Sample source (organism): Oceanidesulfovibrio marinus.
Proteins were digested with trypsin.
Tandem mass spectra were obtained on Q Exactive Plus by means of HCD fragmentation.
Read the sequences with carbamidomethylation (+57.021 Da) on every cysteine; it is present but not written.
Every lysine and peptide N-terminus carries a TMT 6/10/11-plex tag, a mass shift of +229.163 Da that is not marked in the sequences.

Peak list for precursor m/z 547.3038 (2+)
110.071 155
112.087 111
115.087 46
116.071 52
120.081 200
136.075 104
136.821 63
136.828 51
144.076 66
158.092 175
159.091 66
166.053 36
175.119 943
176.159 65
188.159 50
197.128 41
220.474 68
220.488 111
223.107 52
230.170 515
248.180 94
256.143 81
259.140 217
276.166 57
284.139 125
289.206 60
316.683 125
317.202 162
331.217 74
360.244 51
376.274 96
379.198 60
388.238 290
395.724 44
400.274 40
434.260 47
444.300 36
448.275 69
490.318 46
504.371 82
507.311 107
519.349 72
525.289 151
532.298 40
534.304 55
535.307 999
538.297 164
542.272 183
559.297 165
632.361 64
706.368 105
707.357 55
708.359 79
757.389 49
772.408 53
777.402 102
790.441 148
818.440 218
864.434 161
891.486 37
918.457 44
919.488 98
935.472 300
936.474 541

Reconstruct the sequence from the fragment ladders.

The neutral mass calculated from the precursor m/z 547.3038 and charge 2+ is 1092.593 Da.

Stepping through the y ions from the C-terminus, beginning from water plus a proton (19.018):
y1 175.119: +156.101 = R
y2 276.166: +101.047 = T
y4 559.297: +283.131 = possibly P + W (order not shown)
y5 706.368: +147.071 = F
y6 777.402: +71.034 = A
Difference between MH+ and the last y ion: 316.20 = S with the terminal +229.16

From the N-terminus, the b series, with one proton (1.007) as its origin:
b1 317.202: +316.195 = S with the terminal +229.16
b2 388.238: +71.036 = A
b3 535.307: +147.069 = F
b4 632.361: +97.054 = P
b5 818.440: +186.079 = W
b6 919.488: +101.048 = T
Final b -> MH+ less water: 156.10 = R

Record: peptide SAFPWTR, matched; mass 1092.592 Da, calculated.

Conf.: confident
Interpreted peaks: 175.119 -> y1, 276.166 -> y2, 559.297 -> y4, 706.368 -> y5, 777.402 -> y6, 317.202 -> b1, 388.238 -> b2, 535.307 -> b3, 632.361 -> b4, 818.440 -> b5, 919.488 -> b6, 158.092 -> y1-NH3, 259.140 -> y2-NH3, 542.272 -> y4-NH3, 289.206 -> a1, 360.244 -> a2, 507.311 -> a3, 790.441 -> a5, 891.486 -> a6, 538.297 -> p-H2O^2, 256.143 -> int(PW-CO), 284.139 -> int(PW), 112.087 -> imm R-NH3, 120.081 -> imm F, 159.091 -> imm W, 230.170 -> cleaved tag